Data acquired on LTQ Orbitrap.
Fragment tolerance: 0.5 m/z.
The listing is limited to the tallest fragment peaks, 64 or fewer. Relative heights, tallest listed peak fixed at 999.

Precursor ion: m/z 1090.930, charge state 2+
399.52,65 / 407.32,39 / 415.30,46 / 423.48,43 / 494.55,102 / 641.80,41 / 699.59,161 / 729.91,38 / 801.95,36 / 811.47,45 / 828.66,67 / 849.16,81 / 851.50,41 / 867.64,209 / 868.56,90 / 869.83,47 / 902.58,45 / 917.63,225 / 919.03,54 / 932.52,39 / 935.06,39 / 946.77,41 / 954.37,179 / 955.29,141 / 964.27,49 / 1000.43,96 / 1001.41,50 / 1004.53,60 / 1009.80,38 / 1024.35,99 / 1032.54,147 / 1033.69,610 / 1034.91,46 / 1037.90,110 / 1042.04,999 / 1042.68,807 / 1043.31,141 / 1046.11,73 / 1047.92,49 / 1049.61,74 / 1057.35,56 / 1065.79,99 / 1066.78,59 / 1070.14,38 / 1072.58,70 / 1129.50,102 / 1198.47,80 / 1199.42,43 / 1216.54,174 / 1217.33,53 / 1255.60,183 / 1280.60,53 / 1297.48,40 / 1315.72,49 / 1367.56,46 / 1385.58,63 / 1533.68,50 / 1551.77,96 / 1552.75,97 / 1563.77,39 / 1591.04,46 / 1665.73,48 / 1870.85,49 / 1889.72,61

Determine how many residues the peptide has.
Its length is 19 residues.

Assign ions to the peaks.
407.32: y3; 494.55: y4; 867.64: y7; 954.37: y8; 1198.47: y10; 1255.60: y11; 1551.77: y13; 1367.56: y12-NH3; 1533.68: y13-H2O; 849.16: y15-H3PO4 2+; 917.63: y16-H2O 2+; 935.06: y17-H3PO4 2+; 1032.54: y18-H2O 2+; 1000.43: b10-H3PO4; 1129.50: b11-H3PO4; 1216.54: b12-H3PO4; 1297.48: b12-NH3; 1870.85: b17-NH3; 1042.04: parent-H3PO4 2+; 868.56: y7 isotope; 1001.41: b10-H3PO4 isotope; 1552.75: y13 isotope

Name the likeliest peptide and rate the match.
1. VDDGNES[Phospho]EGDESPEFSLFK	0.95

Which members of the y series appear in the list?
y3, y4, y7, y8, y10, y11 and y13.

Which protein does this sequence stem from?
Phosphatidylinositol 4-kinase beta 1 (PI4KB1, Q9FMJ0), residues 443 to 461.